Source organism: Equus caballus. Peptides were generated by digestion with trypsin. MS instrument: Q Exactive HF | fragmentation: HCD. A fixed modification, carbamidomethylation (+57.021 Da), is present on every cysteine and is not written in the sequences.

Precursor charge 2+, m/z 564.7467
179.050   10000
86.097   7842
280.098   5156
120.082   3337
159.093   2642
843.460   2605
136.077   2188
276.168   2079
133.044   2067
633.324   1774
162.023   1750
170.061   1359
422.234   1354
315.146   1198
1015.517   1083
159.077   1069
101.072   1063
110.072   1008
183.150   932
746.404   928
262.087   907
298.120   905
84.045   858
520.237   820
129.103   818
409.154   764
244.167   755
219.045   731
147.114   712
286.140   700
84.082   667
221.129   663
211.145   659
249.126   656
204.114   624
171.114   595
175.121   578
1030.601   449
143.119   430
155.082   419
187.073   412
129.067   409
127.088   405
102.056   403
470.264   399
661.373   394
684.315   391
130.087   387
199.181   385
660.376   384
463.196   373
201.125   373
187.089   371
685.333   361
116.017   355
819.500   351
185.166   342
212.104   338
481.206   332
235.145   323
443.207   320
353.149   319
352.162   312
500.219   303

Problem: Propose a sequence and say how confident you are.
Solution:
* WQQGTTFTC (99%)

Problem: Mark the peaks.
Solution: 84.045 is imm Q-NH3, 101.072 is imm Q, 120.082 is imm F, 133.044 is imm C(cam), 159.093 is imm W, 179.050 is y1, 262.087 is y2-H2O, 280.098 is y2, 298.120 is b2-NH3, 315.146 is b2, 409.154 is y3-H2O, 443.207 is b3, 684.315 is b6-H2O

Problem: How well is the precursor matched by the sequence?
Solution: Theoretical m/z = 564.7426, thus error = +7.3 ppm.